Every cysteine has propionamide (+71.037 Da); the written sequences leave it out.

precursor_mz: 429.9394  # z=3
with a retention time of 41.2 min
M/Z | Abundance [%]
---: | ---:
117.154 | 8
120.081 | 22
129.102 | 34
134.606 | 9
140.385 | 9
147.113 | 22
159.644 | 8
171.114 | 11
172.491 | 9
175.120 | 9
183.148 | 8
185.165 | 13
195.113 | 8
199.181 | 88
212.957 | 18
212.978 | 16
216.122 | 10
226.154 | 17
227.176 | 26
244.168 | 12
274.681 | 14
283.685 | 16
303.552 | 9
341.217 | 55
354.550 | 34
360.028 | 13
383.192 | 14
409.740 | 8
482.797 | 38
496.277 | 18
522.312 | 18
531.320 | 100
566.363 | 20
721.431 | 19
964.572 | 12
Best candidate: LLPPTSIPKPPK
Confidence: 0.99
Elemental formula: C62H106N14O15
Backbone bonds with an ion: 6 of 11
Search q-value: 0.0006
Protein: Large ribosomal subunit protein mL49 (MRPL49, Q5EA71)
Position in protein: 51-62
Taxon: Bos taurus
Observed mass: 1286.796 Da
Ions assigned: y1-H2O = 129.102, y1 = 147.113, y3²⁺ = 171.114, int(PP) = 195.113, a2 = 199.181, y2-H2O = 226.154, b2 = 227.176, y2 = 244.168, y5²⁺ = 283.685, y3 = 341.217, y10³⁺ = 354.550, int(PPTS) = 383.192, y9²⁺ = 482.797, int(PPTSI) = 496.277, y10-H2O²⁺ = 522.312, y10²⁺ = 531.320, y5 = 566.363, y9 = 964.572

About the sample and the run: organism=Bos taurus. Conditions of this sample: strain: German Holstein; material: kidney cortex and medulla; medium: total mixed ration, 15% crude protein. Enzymatic digestion was performed using trypsin. Data were collected on Q Exactive HF.